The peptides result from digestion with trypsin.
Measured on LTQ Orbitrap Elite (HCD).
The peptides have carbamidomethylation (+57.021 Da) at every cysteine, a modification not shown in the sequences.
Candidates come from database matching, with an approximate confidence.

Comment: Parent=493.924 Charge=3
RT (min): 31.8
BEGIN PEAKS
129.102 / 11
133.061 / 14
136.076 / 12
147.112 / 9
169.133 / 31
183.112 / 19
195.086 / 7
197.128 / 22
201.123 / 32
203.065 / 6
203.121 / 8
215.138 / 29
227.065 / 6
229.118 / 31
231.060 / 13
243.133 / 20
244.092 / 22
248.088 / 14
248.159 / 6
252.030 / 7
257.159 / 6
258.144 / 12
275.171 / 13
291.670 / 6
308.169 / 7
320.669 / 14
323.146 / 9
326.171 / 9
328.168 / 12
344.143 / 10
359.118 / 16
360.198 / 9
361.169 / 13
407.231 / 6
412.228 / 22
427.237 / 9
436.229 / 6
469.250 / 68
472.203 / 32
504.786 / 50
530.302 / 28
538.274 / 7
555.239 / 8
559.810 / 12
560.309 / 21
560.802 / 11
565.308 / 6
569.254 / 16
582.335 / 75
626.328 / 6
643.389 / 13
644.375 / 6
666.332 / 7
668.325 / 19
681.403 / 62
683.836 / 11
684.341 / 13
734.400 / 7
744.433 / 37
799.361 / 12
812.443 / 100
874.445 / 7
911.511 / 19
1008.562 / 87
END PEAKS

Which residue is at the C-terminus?
It is lysine (K).

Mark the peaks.
147.112 = y1, 275.171 = y2, 412.228 = y3, 469.250 = y4, 582.335 = y5, 291.670 = y5(2+), 681.403 = y6, 812.443 = y7, 911.511 = y8, 1008.562 = y9, 504.786 = y9(2+), 626.328 = y11(2+), 683.836 = y12(2+), 229.118 = b2, 344.143 = b3, 472.203 = b4, 569.254 = b5, 668.325 = b6, 799.361 = b7, 129.102 = y1-H2O, 257.159 = y2-H2O, 258.144 = y2-NH3, 565.308 = y5-NH3, 201.123 = a2, 169.133 = int(PV-CO), 195.086 = int(GH), 197.128 = int(PV), 203.065 = int(DD-CO), 231.060 = int(DD), 244.092 = int(DQ), 308.169 = int(IGH), 323.146 = int(GHQ), 328.168 = int(PVM), 359.118 = int(DDQ), 427.237 = int(PVMV), 436.229 = int(IGHQ), 684.341 = y12(2+) M+1

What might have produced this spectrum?
1) LDDQPVMVIGHQK (prob. 99%)